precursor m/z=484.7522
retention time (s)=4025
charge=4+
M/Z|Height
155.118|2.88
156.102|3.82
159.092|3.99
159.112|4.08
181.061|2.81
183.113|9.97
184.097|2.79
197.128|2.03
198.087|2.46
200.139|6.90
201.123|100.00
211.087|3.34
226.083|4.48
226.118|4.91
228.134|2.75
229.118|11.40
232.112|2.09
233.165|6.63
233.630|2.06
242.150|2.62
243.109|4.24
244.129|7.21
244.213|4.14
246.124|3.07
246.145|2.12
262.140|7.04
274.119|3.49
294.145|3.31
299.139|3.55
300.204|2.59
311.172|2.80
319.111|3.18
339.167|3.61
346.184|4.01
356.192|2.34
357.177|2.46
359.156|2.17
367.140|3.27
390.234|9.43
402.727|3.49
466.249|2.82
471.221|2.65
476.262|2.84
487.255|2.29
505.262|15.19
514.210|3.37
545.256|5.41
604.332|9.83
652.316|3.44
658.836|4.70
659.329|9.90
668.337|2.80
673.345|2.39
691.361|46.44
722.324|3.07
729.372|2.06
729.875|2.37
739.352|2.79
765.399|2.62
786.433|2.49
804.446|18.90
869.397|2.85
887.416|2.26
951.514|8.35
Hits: {"DLQNLQSWFISVDKDK": "99%"}
Mods: none
Chemical formula: C87H134N22O28
Calculated mass: 1934.9738 Da
Bonds covered: 10 of 15
Taxon: Entamoeba histolytica
Observed mass: 1934.980 Da
Labelled peaks:
ion	m/z
a2	201.123
y6	691.361
y7	804.446
y4	505.262
b2	229.118
y5	604.332
y3	390.234
y8	951.514
y2-H2O	244.129
y2	262.140
int. NL-CO	200.139
int. QN	243.109
y6^2+	346.184
W immonium	159.092
b3-H2O	339.167
y7^2+	402.727
int. SW	274.119
int. SW-CO	246.124
y8^2+	476.262
y11-NH3^2+	668.337
int. NL	228.134
b4	471.221
int. LQ	242.150
y7-H2O	786.433
b3	357.177
y6-H2O	673.345
int. LQN	356.192
y4-H2O	487.255
int. DKD	359.156

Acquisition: Species of origin: Entamoeba histolytica HM-1:IMSS. Sample conditions: strain: HM-1:IMSS; material: trophozoites; genotype: empty vector (pEhEx-HA mock); treatment: DSP crosslinking; medium: BIS medium; extract: anti-HA co-immunoprecipitation eluate. Digestion was done with trypsin. Tandem mass spectra were obtained on Orbitrap Fusion Lumos.